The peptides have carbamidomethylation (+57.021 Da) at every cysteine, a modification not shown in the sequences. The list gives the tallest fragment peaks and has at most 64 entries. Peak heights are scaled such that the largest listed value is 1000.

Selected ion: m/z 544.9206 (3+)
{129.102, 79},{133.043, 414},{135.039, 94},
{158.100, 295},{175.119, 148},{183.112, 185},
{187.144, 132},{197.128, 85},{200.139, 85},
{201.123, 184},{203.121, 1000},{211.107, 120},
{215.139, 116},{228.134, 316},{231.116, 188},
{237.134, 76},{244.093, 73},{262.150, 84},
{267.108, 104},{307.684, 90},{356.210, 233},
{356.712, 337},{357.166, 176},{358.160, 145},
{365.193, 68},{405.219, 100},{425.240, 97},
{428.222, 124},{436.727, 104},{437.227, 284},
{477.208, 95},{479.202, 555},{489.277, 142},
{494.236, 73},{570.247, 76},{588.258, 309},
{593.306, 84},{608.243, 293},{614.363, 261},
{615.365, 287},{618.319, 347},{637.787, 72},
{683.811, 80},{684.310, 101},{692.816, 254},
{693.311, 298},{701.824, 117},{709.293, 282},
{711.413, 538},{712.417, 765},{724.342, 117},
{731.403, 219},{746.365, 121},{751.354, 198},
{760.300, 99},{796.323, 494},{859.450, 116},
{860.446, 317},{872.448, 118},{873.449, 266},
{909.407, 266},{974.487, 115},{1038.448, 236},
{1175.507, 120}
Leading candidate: MVQVHELSTEGCSR
Match confidence: near certain, 99%
Modified residues: only the fixed ones
Elemental formula: C65H109N21O24S2
Calculated monoisotopic mass: 1631.7396 Da
Bond coverage: 12 of 13
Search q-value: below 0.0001
Organism: Nezara viridula
Precursor neutral mass: 1631.740 Da
Order not shown by the fragments: G11-C12
Fragment ions:
| m/z | ion |
|---|---|
| 133.043 | imm. C(cam) |
| 175.119 | y1 |
| 203.121 | a2 |
| 231.116 | b2 |
| 262.150 | y2 |
| 365.193 | internal QVH |
| 479.202 | y4 |
| 494.236 | internal QVHE |
| 588.258 | y10++ |
| 608.243 | y5 |
| 637.787 | y11++ |
| 692.816 | y12-H2O++ |
| 693.311 | y12-NH3++ |
| 701.824 | y12++ |
| 709.293 | y6 |
| 724.342 | b6 |
| 751.354 | y13++ |
| 796.323 | y7 |
| 909.407 | y8 |
| 1038.448 | y9 |
| 1175.507 | y10 |

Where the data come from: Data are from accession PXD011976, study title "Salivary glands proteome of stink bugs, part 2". The analysed material came from Nezara viridula. Protease used: trypsin. Mass spectrometer: Q Exactive Plus.